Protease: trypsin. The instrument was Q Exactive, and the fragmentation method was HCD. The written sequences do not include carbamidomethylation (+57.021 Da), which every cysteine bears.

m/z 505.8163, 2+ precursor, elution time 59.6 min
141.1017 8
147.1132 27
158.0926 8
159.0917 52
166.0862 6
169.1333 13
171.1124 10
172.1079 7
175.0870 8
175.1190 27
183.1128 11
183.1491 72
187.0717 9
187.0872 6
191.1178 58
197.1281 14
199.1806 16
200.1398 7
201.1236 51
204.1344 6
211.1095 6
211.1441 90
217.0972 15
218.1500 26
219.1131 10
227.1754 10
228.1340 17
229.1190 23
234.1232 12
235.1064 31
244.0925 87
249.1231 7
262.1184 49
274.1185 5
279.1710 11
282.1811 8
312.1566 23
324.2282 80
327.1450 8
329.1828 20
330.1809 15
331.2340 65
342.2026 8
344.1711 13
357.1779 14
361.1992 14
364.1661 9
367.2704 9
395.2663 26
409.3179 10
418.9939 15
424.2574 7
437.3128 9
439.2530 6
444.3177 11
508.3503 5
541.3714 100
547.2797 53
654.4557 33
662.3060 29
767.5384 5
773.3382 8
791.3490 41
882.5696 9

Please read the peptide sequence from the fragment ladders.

The neutral mass of the precursor (m/z 505.8163, 2+) is 1009.618 Da.

Reading the y ions from the C-terminus, with water plus a proton (19.018) as the start:
y1 147.1132: +128.0954 = K
y2 218.1500: +71.0368 = A
y3 331.2340: +113.0840 = L/I
y4 444.3177: +113.0837 = L/I
y5 541.3714: +97.0537 = P
y6 654.4557: +113.0843 = L/I
y7 767.5384: +113.0827 = L/I
y8 882.5696: +115.0312 = D
Delta (MH+ - last y): 128.06 = a gap (could be Q, or A + G, in either order)

Take a proton (1.007) as the start and read the b series from the N-terminus:
b 244.0925: +243.0852 = a gap (could be D + Q, or E + N, or G + W, in either order)
b 357.1779: +113.0854 = L/I

Reading, N- to C-terminus: [128.06]DLLPLLAK (unresolved stretches are given as masses). Each L may be isoleucine.

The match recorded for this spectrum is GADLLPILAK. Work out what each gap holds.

128.06 = GA (calculated 128.059)
Total: 1009.617 Da calculated, 1009.618 Da from the precursor.

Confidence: very strong
Peak assignments:
- y1, 147.1132
- y2-H2O, 200.1398
- y2-NH3, 201.1236
- y2, 218.1500
- b3, 244.0925
- int LLP, 324.2282
- a4, 329.1828
- y3, 331.2340
- int DLL, 342.2026
- b4, 357.1779
- int PILA, 395.2663
- int LLPI, 437.3128
- int DLLP, 439.2530
- y4, 444.3177
- y5, 541.3714
- y6, 654.4557
- y7, 767.5384
- y8, 882.5696